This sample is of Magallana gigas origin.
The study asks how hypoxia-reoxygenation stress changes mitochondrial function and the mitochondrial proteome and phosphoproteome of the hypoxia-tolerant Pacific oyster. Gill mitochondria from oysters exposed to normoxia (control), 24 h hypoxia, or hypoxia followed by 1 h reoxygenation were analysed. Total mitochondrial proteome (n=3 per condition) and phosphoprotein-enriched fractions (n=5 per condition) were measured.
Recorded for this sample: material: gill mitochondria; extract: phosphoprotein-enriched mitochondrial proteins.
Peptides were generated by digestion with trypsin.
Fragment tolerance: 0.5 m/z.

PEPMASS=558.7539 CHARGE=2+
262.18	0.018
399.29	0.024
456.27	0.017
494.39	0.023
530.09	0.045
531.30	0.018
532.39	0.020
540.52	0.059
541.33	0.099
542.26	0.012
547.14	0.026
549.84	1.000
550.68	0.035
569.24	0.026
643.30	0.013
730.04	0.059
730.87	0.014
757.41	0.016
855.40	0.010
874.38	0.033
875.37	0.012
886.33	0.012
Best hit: ETENLMHDK (confident, 99%)
Calculated monoisotopic mass: 1115.4917 Da
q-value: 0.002
Observed mass: 1115.493 Da
Ion assignments: 262.18 = y2 | 399.29 = y3 | 494.39 = y8^2 | 855.40 = b7 | 569.24 = b5-H2O | 549.84 = p-H2O^2